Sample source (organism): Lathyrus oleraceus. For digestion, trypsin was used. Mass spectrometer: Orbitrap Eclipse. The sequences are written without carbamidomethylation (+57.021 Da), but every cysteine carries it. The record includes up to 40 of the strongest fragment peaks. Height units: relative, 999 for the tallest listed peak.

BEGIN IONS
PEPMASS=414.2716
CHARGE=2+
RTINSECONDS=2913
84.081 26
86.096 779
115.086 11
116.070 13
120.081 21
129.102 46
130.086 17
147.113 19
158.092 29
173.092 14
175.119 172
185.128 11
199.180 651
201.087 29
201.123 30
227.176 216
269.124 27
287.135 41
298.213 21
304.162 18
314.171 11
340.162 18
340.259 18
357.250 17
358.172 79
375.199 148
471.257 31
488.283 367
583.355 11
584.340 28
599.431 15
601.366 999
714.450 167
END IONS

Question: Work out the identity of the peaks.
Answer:
| m/z | ion |
|---|---|
| 175.119 | y1 +R |
| 304.162 | y2 +E |
| 375.199 | y3 +A |
| 488.283 | y4 +L |
| 601.366 | y5 +I |
| 714.450 | y6 +I |
| 227.176 | b2 +II |
| 340.259 | b3 +I |
| 158.092 | y1-NH3 |
| 287.135 | y2-NH3 |
| 358.172 | y3-NH3 |
| 471.257 | y4-NH3 |
| 583.355 | y5-H2O |
| 584.340 | y5-NH3 |
| 199.180 | a2 |
| 173.092 | internal AE-CO |
| 185.128 | internal LA |
| 201.087 | internal AE |
| 298.213 | internal ILA |
| 314.171 | internal LAE |
| 86.096 | imm L/I |

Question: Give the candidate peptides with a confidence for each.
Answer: IIILAER
Estimated probability: 0.99

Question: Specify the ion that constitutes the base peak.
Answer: The signal at m/z 601.366 corresponds to y5, namely the last 5 residues (ILAER), charge 1+.

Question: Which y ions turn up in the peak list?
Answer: y1, y2, y3, y4, y5 and y6.

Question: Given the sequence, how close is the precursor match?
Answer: The calculated value is m/z 414.2711, and the resulting error is +1.2 ppm.

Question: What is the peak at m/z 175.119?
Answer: m/z 175.119 corresponds to y1, i.e. the last residue (R), charge 1+.